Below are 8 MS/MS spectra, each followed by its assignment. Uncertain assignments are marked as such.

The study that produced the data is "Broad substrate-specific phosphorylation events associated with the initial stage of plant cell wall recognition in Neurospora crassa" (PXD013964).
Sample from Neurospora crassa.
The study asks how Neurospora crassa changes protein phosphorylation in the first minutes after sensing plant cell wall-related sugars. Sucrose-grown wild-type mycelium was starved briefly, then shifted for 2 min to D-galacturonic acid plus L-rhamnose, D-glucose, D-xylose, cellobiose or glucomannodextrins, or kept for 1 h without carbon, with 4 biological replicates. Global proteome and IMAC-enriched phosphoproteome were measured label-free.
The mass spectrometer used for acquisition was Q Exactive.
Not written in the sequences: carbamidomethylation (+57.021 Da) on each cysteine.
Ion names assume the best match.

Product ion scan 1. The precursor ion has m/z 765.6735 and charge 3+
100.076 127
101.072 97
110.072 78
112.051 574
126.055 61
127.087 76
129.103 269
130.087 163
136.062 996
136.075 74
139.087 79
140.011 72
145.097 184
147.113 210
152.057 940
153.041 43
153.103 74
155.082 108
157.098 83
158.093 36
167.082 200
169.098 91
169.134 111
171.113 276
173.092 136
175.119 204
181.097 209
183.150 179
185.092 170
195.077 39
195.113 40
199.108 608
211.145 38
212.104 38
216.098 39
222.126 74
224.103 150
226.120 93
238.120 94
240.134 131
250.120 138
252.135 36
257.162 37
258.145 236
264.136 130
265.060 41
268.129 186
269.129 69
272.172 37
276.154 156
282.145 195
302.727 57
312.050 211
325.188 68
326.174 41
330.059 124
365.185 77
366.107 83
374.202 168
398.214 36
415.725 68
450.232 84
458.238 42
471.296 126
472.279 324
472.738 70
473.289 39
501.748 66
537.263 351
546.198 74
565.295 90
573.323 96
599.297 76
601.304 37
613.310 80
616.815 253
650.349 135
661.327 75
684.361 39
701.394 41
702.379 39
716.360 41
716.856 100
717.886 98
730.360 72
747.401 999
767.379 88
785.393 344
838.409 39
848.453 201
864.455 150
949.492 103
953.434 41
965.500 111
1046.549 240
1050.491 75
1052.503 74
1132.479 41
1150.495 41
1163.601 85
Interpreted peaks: nothing assigned
Proposed peptide: unidentified

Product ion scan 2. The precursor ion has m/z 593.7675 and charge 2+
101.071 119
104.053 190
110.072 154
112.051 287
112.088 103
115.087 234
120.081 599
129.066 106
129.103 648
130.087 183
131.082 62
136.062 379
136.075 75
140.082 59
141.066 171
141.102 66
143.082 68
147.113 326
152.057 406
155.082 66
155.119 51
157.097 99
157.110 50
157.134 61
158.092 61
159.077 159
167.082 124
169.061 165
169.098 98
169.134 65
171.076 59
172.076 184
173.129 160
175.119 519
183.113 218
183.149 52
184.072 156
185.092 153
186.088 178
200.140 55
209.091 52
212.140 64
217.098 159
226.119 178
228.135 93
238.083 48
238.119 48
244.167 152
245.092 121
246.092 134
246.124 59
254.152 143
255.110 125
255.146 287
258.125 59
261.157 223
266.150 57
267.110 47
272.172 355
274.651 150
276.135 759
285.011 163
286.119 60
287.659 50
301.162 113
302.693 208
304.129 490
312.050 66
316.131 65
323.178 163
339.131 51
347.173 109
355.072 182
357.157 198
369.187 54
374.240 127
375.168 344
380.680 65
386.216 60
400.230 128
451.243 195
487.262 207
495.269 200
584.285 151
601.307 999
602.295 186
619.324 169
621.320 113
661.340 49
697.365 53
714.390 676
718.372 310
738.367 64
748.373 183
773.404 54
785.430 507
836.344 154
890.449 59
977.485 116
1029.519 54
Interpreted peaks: y5 = 601.307 | y6 = 714.390 | F immonium = 120.081 | y1 = 175.119 | y7 = 785.430 | b3-98 = 304.129 | y2 = 272.172 | b4-98 = 375.168 | y2-17 = 255.146 | y4 = 487.262 | b6-98 = 602.295 | y5-17 = 584.285 | R-17 immonium = 112.088 | y1-17 = 158.092 | y3 = 386.216 | y3-17 = 369.187 | y6-17 = 697.365 | y1-18 = 157.110
Proposed peptide: SS[+79.9663]FAINTNPR
ID confidence: 0.75
Also possible: S[+79.9663]SFAINTNPR, 0.25
Same sequence; the site is what is uncertain.

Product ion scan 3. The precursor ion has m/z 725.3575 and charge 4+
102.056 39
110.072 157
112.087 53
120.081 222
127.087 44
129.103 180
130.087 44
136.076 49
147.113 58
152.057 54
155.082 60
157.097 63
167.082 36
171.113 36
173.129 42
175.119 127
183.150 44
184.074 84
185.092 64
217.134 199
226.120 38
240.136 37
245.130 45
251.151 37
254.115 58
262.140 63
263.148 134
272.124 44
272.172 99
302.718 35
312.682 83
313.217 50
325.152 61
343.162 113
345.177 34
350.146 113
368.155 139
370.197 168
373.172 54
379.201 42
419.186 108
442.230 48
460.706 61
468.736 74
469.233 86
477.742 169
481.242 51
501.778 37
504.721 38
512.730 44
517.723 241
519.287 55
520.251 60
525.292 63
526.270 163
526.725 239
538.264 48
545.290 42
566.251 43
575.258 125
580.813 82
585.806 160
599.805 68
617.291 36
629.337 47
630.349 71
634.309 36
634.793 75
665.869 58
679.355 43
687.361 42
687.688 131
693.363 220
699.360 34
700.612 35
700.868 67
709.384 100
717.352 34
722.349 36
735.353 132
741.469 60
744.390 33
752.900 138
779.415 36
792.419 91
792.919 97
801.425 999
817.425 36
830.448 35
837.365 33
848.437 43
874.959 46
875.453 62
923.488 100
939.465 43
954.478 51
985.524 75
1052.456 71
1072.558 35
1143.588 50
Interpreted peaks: y16^2+ = 801.425 | b8-18^2+ = 517.723 | b8^2+ = 526.725 | F immonium = 120.081 | int. PF-28 = 217.134 | b8-98^2+ = 477.742 | b6-98^2+ = 370.197 | b9-98^2+ = 526.270 | y15^2+ = 752.900 | b4-98^2+ = 263.148 | y20^3+ = 687.688 | y1 = 175.119 | b9^2+ = 575.258 | int. PSSA = 343.162 | b6^2+ = 419.186 | y14^2+ = 709.384 | y18^2+ = 923.488 | y2 = 272.172 | y16-17^2+ = 792.919 | y16-18^2+ = 792.419 | b5-98^2+ = 312.682 | y11^2+ = 580.813 | y9-17 = 985.524 | y12^2+ = 630.349 | b8 = 1052.456 | b10-98^2+ = 599.805 | y14-17^2+ = 700.868 | int. PS = 185.092 | b4-98 = 525.292 | int. PS-28 = 157.097 | y17^2+ isotope = 875.453 | b7-18^2+ = 460.706 | y13^2+ = 665.869 | int. PSS-18 = 254.115 | R-17 immonium = 112.087 | b8-98 = 954.478 | y11-17 = 1143.588 | int. PSSAV = 442.230 | y17^2+ = 874.959 | int. PF = 245.130 | int. PSS = 272.124 | b9-18^2+ = 566.251 | y10^2+ = 545.290 | E immonium = 102.056 | y9^2+ = 501.778 | int. AV = 171.113 | int. PS-18 = 167.082 | precursor-98^4+ = 700.612 | y10-17 = 1072.558 | int. SSAV = 345.177 | y15-17^2+ = 744.390 | b6 = 837.365
Proposed peptide: RRET[+79.9663]VDTNPFPSSAVASPTTAGRFPR isolated at M+1
ID confidence: 0.99
Also possible: nothing close

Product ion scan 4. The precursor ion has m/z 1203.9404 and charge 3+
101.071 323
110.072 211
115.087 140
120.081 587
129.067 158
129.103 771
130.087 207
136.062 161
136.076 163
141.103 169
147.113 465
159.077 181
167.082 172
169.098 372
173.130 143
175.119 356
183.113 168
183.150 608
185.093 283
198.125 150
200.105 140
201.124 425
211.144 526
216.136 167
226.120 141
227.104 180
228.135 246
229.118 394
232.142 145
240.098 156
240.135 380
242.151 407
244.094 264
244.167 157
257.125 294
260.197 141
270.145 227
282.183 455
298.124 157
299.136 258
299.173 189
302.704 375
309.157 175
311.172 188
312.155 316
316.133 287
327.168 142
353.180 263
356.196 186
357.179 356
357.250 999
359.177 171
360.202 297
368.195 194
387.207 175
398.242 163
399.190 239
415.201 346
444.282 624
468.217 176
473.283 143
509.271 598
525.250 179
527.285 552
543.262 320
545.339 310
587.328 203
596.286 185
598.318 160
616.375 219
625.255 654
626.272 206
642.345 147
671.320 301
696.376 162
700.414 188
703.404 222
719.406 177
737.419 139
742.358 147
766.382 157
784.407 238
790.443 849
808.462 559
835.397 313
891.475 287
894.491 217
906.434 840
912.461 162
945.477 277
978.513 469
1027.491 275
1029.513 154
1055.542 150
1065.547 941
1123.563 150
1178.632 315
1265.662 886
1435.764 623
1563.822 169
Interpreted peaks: nothing assigned
Proposed peptide: no confident match

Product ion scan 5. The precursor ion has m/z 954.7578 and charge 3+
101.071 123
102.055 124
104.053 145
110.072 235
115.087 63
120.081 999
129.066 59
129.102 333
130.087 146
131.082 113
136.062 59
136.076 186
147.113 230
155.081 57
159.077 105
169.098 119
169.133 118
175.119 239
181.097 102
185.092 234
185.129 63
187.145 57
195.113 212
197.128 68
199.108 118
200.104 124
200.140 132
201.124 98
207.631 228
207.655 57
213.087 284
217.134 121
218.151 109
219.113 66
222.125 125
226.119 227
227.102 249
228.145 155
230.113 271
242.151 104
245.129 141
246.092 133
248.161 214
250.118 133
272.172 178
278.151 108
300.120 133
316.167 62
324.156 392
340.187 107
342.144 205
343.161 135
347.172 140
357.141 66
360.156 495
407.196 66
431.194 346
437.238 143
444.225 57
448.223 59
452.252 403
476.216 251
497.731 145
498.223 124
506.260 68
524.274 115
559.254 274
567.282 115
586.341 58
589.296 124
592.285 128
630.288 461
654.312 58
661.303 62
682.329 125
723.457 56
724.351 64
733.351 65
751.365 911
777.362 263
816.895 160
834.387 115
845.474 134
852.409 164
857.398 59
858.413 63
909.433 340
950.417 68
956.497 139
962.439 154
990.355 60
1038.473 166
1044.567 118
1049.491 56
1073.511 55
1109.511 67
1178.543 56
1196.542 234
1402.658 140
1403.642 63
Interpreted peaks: F immonium = 120.081 | y7 = 751.365 | b3 = 360.156 | b6 = 630.288 | y4 = 452.252 | int. PPE = 324.156 | b4 = 431.194 | y9 = 909.433 | y1-18 = 129.102 | b2 = 213.087 | b5 = 559.254 | b7 = 777.362 | int. PE = 227.102 | a2 = 185.092 | y12 = 1196.542 | y1 = 147.113 | y2 = 248.161 | int. PP = 195.113 | b3-18 = 342.144 | y10 = 1038.473 | y8 = 852.409 | y16^2+ = 816.895 | b9 = 962.439 | y1-17 = 130.087 | int. PPEL = 437.238 | int. PF = 245.129 | int. FAQ = 347.172 | int. GTPS = 343.161 | int. PSD = 300.120 | int. AQ = 200.104 | E immonium = 102.055 | Q immonium = 101.071 | int. PF-28 = 217.134 | int. TP = 199.108 | y5 = 567.282 | int. PPELS = 524.274 | b8 = 834.387 | int. SA-28 = 131.082 | int. PEL = 340.187 | int. SA = 159.077 | int. TP-18 = 181.097 | int. LS = 201.124 | y11 = 1109.511 | int. PSDG = 357.141 | int. FA = 219.113 | y7-18 = 733.351 | y17-98^2+ = 858.413 | int. PFA = 316.167 | y6 = 654.312 | int. PFAQ = 444.225 | y12-18 = 1178.543
Proposed peptide: DPFAQAFGQST[+79.9663]PPELSAEGTPSDGFTK
ID confidence: 0.95
Also possible: nothing close

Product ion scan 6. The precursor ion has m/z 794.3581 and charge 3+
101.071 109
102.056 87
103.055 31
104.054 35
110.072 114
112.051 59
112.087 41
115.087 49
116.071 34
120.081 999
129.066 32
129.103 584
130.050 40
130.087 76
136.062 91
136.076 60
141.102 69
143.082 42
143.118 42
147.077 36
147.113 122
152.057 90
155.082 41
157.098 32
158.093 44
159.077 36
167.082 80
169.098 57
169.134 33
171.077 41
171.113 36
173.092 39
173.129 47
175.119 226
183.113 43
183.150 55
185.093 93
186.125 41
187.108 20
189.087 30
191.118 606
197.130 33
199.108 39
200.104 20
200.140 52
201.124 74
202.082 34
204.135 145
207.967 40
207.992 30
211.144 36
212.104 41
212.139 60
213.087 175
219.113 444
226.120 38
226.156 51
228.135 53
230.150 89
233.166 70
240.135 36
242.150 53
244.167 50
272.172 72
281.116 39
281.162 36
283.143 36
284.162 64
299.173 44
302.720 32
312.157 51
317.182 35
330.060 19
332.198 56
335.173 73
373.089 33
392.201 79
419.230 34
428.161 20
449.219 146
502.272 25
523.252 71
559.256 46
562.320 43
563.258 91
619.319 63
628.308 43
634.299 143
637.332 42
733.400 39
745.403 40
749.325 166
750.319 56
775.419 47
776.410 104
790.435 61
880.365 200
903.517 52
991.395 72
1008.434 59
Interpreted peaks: F immonium = 120.081 | a2 = 191.118 | y1-18 = 129.103 | b2 = 219.113 | y9 = 880.365 | y8 = 749.325 | y5 = 449.219 | y2 = 204.135 | y7 = 634.299 | y1 = 147.113 | Q immonium = 101.071 | int. PS = 185.093 | y6 = 563.258 | int. TK = 230.150 | int. PS-18 = 167.082 | y4 = 392.201 | y1-17 = 130.087 | int. IS = 201.124 | y3 = 335.173 | y10-17 = 991.395 | int. TK-18 = 212.139 | y10 = 1008.434 | b3 = 332.198 | y8 isotope = 750.319 | int. NL = 228.135 | int. LQ = 242.150 | int. NL-28 = 200.140 | int. KP = 226.156 | int. IS-28 = 173.129 | int. STK-18 = 299.173 | int. IS-18 = 183.113 | int. ST-18 = 171.077 | y2-18 = 186.125 | M immonium = 104.054 | int. STK = 317.182 | b4 = 419.230 | int. PS-28 = 157.098 | int. ST = 189.087 | b5-18 = 502.272 | y2-17 = 187.108
Proposed peptide: AFISTKPSFS[+79.9663]NLQMDANGGMGK
ID confidence: 0.55
Also possible: AFISTKPS[+79.9663]FSNLQMDANGGMGK, 0.30; AFIST[+79.9663]KPSFSNLQMDANGGMGK, 0.10
Same sequence; the site is what is uncertain.

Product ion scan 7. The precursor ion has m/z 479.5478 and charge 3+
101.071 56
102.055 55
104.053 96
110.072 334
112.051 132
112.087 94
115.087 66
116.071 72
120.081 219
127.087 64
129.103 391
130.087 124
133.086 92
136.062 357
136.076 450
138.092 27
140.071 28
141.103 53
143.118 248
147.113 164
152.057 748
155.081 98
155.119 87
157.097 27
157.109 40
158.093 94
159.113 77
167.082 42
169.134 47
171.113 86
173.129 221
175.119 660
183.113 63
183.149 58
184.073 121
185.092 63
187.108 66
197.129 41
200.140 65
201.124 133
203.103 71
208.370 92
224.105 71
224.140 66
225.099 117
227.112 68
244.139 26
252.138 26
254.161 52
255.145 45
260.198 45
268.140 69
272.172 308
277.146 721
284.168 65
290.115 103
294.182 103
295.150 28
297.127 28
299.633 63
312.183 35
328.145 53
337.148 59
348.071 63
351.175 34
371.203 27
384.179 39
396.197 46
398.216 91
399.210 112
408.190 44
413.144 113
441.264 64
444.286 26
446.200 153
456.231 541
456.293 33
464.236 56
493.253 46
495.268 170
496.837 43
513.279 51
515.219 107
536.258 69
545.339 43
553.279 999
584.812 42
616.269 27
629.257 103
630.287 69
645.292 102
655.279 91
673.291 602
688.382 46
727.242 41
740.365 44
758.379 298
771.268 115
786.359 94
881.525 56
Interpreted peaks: y5 = 553.279 | y5^2+ = 277.146 | y1 = 175.119 | b7-98 = 673.291 | y4 = 456.231 | H immonium = 110.072 | b4 = 446.200 | b7 = 771.268 | y3 = 399.210 | b5-98 = 515.219 | R-17 immonium = 112.087 | y1-17 = 158.093 | y5-17 = 536.258 | y5-18^2+ = 268.140 | b2-17 = 227.112 | b7-98^2+ = 337.148 | y1-18 = 157.109 | y2-17 = 295.150 | b6-98 = 616.269 | b2 = 244.139
Proposed peptide: SRSDS[+79.9663]TGLPGSHR
ID confidence: 0.75
Also possible: SRSDST[+79.9663]GLPGSHR, 0.20
Same sequence; the site is what is uncertain.

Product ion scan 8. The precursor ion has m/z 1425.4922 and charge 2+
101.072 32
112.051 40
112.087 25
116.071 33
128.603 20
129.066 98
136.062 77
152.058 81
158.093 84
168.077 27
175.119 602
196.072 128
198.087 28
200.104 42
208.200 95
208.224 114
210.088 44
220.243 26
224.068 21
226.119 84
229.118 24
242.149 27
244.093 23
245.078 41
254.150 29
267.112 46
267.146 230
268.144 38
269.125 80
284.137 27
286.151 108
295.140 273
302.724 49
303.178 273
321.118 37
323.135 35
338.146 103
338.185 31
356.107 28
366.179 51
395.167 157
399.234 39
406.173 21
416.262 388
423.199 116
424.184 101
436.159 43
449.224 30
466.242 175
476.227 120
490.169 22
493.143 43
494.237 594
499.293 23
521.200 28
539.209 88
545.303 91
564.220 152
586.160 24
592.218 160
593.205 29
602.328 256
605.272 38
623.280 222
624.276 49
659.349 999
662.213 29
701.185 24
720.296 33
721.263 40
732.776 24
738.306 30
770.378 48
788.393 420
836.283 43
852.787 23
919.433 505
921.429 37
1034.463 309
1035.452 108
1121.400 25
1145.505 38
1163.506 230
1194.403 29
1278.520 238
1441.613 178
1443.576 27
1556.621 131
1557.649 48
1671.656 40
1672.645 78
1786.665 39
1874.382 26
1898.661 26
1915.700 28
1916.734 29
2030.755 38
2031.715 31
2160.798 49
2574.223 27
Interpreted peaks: y6 = 659.349 | y1 = 175.119 | y8 = 919.433 | y7 = 788.393 | y3 = 416.262 | y9 = 1034.463 | y2 = 303.178 | y5 = 602.328 | y11 = 1278.520 | y10 = 1163.506 | y12 = 1441.613 | b7-98 = 592.218 | y13 = 1556.621 | y2-17 = 286.151 | y9 isotope = 1035.452 | b2 = 129.066 | y4 = 545.303 | y1-17 = 158.093 | b4-98 = 269.125 | y14 isotope = 1672.645 | y13 isotope = 1557.649 | y7-18 = 770.378 | b9-98 = 836.283 | b6-98 = 493.143 | b3 = 200.104 | int. ED = 245.078 | y14 = 1671.656 | b8-98 = 721.263 | y15 = 1786.665 | y3-17 = 399.234 | y17 = 2030.755 | y10-18 = 1145.505 | a2 = 101.072 | y16 isotope = 1916.734 | y16 = 1915.700 | int. LQ = 242.149 | R-17 immonium = 112.087 | int. VE = 229.118 | int. EGG = 244.093
Proposed peptide: GAAS[+79.9663]S[+79.9663]GVEDEDDDYDEDMEGGELQR isolated at M+1
ID confidence: 0.99
Also possible: nothing close